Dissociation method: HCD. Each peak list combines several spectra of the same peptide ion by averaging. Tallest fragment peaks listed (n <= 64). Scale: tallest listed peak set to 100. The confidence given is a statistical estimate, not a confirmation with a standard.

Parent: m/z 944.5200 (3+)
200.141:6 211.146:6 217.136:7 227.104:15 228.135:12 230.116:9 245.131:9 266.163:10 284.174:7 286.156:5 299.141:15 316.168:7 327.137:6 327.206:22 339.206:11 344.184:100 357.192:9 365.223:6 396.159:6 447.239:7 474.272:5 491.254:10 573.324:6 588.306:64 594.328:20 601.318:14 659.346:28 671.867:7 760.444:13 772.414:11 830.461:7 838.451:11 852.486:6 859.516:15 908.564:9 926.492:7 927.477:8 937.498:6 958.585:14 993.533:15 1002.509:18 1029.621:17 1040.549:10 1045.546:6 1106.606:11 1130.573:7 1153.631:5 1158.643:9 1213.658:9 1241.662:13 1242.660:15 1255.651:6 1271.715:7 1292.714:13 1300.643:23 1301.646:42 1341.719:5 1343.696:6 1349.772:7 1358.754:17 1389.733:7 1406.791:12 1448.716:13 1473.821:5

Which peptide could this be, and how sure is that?
  HKLFQIDYLTTLSNQAVVSLLYHK [confident, 99%]

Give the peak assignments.
| m/z | ion |
|---|---|
| 266.16 | b2 |
| 284.17 | y2 |
| 447.24 | y3 |
| 671.87 | b11-18(2+) |
| 760.44 | y6 |
| 772.41 | b13-17(2+) |
| 859.52 | y7 |
| 937.50 | b16(2+) |
| 958.59 | y8 |
| 1029.62 | y9 |
| 1045.55 | b8 |
| 1153.63 | y20(2+) |
| 1158.64 | b9 |
| 1241.66 | b10-18 |
| 1242.66 | b10-17 |
| 1271.72 | y11 |
| 1341.72 | y12-17 |
| 1343.70 | b11-17 |
| 1358.75 | y12 |
| 1473.82 | b12 |

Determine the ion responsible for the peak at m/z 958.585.
m/z 958.585 is identified as y8, representing the last 8 residues (VVSLLYHK), charge 1+.